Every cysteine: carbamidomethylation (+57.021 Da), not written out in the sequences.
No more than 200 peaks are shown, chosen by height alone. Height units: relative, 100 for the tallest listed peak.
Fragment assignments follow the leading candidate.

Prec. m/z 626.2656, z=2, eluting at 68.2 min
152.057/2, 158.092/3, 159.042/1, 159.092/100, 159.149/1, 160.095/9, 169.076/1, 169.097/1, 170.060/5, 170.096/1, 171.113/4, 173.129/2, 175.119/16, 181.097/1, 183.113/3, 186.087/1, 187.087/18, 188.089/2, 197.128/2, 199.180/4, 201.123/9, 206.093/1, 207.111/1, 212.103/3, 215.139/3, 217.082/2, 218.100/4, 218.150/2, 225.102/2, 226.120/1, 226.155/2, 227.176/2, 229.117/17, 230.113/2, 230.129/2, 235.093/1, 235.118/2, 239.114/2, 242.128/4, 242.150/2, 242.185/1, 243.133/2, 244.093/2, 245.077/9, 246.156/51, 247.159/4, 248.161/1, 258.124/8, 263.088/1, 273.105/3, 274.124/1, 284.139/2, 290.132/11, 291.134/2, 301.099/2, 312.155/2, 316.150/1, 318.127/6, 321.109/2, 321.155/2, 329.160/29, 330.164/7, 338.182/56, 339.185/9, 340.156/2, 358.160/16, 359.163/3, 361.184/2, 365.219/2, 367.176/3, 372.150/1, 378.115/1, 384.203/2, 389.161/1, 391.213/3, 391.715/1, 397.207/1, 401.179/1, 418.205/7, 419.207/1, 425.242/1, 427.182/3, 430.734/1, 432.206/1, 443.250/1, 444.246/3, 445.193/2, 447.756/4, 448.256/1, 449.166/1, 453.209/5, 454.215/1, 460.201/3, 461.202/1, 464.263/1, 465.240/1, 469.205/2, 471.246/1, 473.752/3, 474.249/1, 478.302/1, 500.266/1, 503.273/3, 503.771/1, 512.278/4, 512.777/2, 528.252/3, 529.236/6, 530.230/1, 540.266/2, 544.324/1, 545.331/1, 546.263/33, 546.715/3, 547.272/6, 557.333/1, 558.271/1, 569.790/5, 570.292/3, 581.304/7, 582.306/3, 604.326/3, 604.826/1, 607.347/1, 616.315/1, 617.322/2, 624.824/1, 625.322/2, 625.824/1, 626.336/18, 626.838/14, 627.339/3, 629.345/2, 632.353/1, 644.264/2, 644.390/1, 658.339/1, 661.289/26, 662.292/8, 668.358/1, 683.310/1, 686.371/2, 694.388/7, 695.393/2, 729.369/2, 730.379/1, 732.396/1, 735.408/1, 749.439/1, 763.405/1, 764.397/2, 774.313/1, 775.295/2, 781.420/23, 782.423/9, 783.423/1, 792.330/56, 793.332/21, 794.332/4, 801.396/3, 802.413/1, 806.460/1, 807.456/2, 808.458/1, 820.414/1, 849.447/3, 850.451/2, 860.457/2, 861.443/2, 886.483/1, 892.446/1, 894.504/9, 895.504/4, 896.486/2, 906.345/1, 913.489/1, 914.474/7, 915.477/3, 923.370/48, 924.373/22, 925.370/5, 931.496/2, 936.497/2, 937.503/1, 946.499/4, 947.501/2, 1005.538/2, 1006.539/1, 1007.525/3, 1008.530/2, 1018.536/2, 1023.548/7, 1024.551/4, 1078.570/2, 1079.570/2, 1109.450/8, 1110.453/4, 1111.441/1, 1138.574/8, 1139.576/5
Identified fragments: 175.119 y1 +R, 246.156 y2 +A, 361.184 y3 +D, 418.205 y4 +G, 546.263 y5 +Q, 661.289 y6 +D, 792.330 y7 +M, 923.370 y8 +M, 1109.450 y9 +W, 329.160 b3 +AAW, 460.201 b4 +M, 158.092 y1-NH3, 401.179 y4-NH3, 528.252 y5-H2O, 529.236 y5-NH3, 644.264 y6-NH3, 774.313 y7-H2O, 906.345 y8-NH3, 546.715 y9-NH3(2+), 432.206 a4, 186.087 int(QG), 230.129 int(AW-CO), 235.093 int(MM-CO), 244.093 int(DQ), 258.124 int(AW), 263.088 int(MM), 290.132 int(WM-CO), 318.127 int(WM), 372.150 int(QGDA), 378.115 int(MMD), 389.161 int(AWM), 449.166 int(WMM), 159.092 W immonium, 160.095 W immonium iso1, 247.159 y2 iso1, 248.161 y2 iso2, 291.134 int(WM-CO) iso1, 330.164 b3 iso1, 419.207 y4 iso1, 461.202 b4 iso1, 547.272 y5 iso1, 662.292 y6 iso1, 793.332 y7 iso1, 794.332 y7 iso2, 924.373 y8 iso1, 925.370 y8 iso2, 1110.453 y9 iso1
Peptide call: AAWMMDQGDAR (prob. 99%)
Precursor mass error: -0.5 ppm
Share of listed intensity explained: 51%
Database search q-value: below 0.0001
Neutral mass: 1250.517 Da
Likely co-fragmented peptide: KPHTPALDAPNQELFAK, 3+, precursor 626.34. Ions: 218.150 y2, 226.155 b2, 365.219 y3, 464.263 b4, 478.302 y4, 607.347 y5, 632.353 b6, 735.408 y6, 849.447 y7, 860.457 b8, 931.496 b9, 946.499 y8

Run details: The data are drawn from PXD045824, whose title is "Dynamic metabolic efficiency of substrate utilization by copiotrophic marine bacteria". Organisms in this study: Alteromonas macleodii and Ruegeria pomeroyi DSS-3. Sample conditions: strain: DSS-3; material: cells; medium: glucose + acetate. Proteins were subjected to digestion with trypsin. Instrument = Orbitrap Fusion.